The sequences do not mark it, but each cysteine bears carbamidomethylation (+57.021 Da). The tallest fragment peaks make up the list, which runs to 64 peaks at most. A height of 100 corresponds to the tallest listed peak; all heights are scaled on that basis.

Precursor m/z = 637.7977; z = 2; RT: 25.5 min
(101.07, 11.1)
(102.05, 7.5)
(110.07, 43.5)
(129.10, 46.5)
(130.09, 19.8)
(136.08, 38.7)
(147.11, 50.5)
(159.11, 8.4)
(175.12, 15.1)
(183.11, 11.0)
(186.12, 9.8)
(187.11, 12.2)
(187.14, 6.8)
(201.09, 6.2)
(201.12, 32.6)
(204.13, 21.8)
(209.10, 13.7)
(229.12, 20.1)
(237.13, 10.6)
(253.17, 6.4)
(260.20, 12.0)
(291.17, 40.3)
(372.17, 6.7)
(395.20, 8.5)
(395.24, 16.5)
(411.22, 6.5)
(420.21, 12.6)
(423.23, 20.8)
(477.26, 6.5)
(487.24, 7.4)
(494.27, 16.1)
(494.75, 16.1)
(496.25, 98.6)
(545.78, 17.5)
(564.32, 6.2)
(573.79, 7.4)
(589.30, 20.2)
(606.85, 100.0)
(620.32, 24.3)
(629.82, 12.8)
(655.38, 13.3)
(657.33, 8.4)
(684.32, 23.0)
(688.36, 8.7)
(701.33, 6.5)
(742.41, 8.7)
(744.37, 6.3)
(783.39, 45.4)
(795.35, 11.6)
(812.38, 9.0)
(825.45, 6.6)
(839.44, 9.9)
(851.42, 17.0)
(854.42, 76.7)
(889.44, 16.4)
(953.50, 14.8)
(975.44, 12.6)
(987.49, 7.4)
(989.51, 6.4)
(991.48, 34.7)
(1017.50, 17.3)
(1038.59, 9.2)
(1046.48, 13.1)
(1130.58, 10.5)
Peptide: EVAYQTGDYTK
Reliability: very strong
Alternative assignments: -
Mods: none | Calculated mass: 1273.5826 Da | Error: -1.4 ppm | Measured neutral mass: 1273.581 Da | Order not fixed by the main ion series: E1-V2, T6-D8, Y9-T10
Matched peaks:
147.11	y1
411.22	y3
684.32	y6
812.38	y7
975.44	y8
1046.48	y9
229.12	b2
129.10	y1-H2O
130.09	y1-NH3
795.35	y7-NH3
102.05	a1
201.12	a2
101.07	immonium Q
136.08	immonium Y

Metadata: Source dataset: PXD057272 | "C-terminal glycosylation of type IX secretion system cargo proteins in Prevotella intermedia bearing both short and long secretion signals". The sample under study is from Prevotella intermedia ATCC 25611 = DSM 20706. Sample conditions: strain: ATCC 25611; medium: brain-heart infusion and tryptic soy broth with hemin, vitamin K and cysteine; time: 24 h growth. Proteins were cut into peptides with trypsin. The instrument in this experiment was Orbitrap Fusion Lumos.